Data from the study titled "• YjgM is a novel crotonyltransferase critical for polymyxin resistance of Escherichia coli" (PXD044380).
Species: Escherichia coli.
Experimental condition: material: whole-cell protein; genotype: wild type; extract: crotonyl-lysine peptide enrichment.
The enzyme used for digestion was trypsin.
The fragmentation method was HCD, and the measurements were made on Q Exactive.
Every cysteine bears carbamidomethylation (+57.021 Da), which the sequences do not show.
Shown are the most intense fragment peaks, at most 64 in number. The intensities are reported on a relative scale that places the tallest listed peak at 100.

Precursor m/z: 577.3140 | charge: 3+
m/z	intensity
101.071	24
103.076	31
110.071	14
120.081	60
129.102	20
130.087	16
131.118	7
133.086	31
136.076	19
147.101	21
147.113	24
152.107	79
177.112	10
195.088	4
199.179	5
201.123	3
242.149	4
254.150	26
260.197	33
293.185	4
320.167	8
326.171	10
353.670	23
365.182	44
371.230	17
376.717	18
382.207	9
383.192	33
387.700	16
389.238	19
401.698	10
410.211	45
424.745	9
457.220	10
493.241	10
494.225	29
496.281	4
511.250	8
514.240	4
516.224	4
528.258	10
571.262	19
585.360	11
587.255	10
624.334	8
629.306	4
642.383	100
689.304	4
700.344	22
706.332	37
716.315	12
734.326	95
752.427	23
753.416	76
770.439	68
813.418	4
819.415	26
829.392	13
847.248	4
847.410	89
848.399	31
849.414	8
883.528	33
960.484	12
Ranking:
* FATHGGYLLQGK[+68.0262]ELK 99%
Mods: crotonylation on K12 | Formula: C81H124N20O22 | Precursor mass error: +0.2 ppm | Explained intensity: 70% | Cleavages seen: 11 of 14 | From protein: Bifunctional aldehyde-alcohol dehydrogenase AdhE (adhE, P0A9Q8)
Peak assignments:
642.383 → y5
734.326 → b7
847.410 → b8
753.416 → y6-NH3
770.439 → y6
120.081 → F immonium
365.182 → int(GK[+68.0262]E-H2O)
706.332 → a7
883.528 → y7
383.192 → int(GK[+68.0262]E)
260.197 → y2
254.150 → int(GK[+68.0262])
819.415 → a8
147.113 → y1
101.071 → Q immonium
752.427 → y6-H2O
129.102 → y1-H2O
571.262 → b6
136.076 → Y immonium
389.238 → y3
376.717 → y6-H2O^2
371.230 → y3-H2O
130.087 → y1-NH3
110.071 → H immonium
829.392 → b8-H2O
960.484 → b9
716.315 → b7-H2O
585.360 → y4
326.171 → int(K[+68.0262]E)
457.220 → b4
382.207 → int(QGK[+68.0262])
511.250 → int(QGK[+68.0262]E)
242.149 → int(LQ)
514.240 → b5
195.088 → int(HG)
293.185 → y4^2